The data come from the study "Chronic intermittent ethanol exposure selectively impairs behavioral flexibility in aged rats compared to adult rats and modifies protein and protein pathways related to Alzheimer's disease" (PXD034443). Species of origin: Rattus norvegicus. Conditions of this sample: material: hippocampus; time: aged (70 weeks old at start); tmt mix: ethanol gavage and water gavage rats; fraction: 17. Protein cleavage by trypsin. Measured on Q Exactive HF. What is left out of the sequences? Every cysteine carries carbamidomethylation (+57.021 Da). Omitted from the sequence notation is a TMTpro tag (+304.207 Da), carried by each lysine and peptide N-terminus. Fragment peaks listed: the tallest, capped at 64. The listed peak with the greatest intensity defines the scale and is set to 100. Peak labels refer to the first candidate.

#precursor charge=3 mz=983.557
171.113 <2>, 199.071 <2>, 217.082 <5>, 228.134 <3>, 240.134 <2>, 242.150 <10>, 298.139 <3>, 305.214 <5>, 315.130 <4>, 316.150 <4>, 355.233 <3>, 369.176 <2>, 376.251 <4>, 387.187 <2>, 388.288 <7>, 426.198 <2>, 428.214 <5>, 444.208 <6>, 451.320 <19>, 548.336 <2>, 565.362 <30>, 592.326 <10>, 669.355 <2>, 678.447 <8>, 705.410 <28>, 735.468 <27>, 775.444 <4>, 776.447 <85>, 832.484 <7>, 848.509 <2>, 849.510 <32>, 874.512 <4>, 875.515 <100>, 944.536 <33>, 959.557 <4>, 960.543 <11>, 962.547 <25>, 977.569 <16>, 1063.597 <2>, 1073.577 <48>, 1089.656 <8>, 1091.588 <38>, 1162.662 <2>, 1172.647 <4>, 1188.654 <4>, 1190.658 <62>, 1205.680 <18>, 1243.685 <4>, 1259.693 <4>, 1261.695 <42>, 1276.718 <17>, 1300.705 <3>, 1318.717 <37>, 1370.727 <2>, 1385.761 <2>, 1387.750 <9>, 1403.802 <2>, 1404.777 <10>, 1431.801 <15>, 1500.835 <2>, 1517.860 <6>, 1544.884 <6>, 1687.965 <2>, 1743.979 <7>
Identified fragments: {"y1": 451.32, "y2": 565.36, "y3": 678.45, "y4": 735.47, "y5": 849.51, "y6": 977.57, "y8": 1205.68, "y9": 1276.72, "y10": 1404.78, "y11": 1517.86, "y13": 1687.97, "y21 2+": 1243.69, "b1": 376.25, "b3": 592.33, "b4": 705.41, "b5": 776.45, "b6": 875.52, "b7": 962.55, "b8": 1091.59, "b9": 1190.66, "b10": 1261.70, "b11": 1318.72, "b12": 1431.80, "b13": 1544.88, "b15": 1743.98, "y2-NH3": 548.34, "y5-NH3": 832.48, "y6-NH3": 960.54, "y8-NH3": 1188.65, "y9-NH3": 1259.69, "y10-NH3": 1387.75, "y11-NH3": 1500.84, "b7-H2O": 944.54, "b8-H2O": 1073.58, "b9-H2O": 1172.65, "b11-H2O": 1300.71, "a8": 1063.60, "a9": 1162.66, "a12": 1403.80, "int. AV": 171.11, "int. SE-H2O": 199.07, "int. SE": 217.08, "int. LN": 228.13, "int. LQ": 242.15, "int. VSE-H2O": 298.14, "int. QAD": 315.13, "int. VSE": 316.15, "int. LLQ": 355.23, "int. AVSE": 387.19, "int. LQAD": 428.21, "cleaved tag": 305.21}
Interpretation: ASELAVSEVAGLLQADLQNGLNK
Estimated confidence: 0.99
Mods: only the fixed ones
Elemental formula: C116[13C]14H220N30[15N]4O42
Calculated mass: 2947.6475 Da
Share of listed intensity explained: 95%
Bond coverage: 21 of 22
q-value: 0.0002
Order not fixed by the main ion series: D16-L17